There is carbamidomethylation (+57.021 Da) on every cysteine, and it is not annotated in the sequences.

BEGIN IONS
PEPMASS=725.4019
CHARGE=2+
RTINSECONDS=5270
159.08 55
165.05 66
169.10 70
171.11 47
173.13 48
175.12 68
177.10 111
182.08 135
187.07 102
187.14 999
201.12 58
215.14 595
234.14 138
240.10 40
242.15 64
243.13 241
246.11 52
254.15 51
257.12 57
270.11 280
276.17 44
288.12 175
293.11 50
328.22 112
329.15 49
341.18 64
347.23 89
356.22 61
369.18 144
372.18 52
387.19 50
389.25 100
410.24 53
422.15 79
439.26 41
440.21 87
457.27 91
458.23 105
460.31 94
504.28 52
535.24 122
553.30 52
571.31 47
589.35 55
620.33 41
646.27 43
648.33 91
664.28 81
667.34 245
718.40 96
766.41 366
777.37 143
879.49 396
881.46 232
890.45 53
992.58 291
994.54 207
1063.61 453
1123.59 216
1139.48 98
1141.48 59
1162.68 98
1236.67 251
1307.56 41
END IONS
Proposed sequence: DATVALLVYDITR (99%)
PTMs: none; Intensity explained: 37%; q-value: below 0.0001; Protein match: Rab family GTPase (EHI_097650, A0A8U0WPS1); Position in protein: 102-114; Organism: Entamoeba histolytica; Neutral mass: 1448.789 Da; Residues whose order the peaks leave open: D1-A2
Annotated peaks: y1 (175.12), y2 (276.17), y3 (389.25), y4 (504.28), y5 (667.34), y6 (766.41), y7 (879.49), y8 (992.58), y9 (1063.61), y10 (1162.68), b2 (187.07), b3 (288.12), b4 (387.19), b5 (458.23), b6 (571.31), b3-H2O (270.11), b4-H2O (369.18), b5-H2O (440.21), b6-H2O (553.30), a2 (159.08)
Likely also present: TIIEIYEELISK, 2+, precursor 725.91. Ions: b2 (215.14), y2 (234.14), b3 (328.22), y3 (347.23), b4 (457.27), y4 (460.31), y5 (589.35), y6 (718.40), y7 (881.46), y8 (994.54), y9 (1123.59), y10 (1236.67)

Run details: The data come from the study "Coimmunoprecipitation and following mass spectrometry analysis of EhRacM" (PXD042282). The sample was obtained from Entamoeba histolytica HM-1:IMSS. The protein sample was treated with trypsin for digestion. Instrument = Orbitrap Fusion Lumos.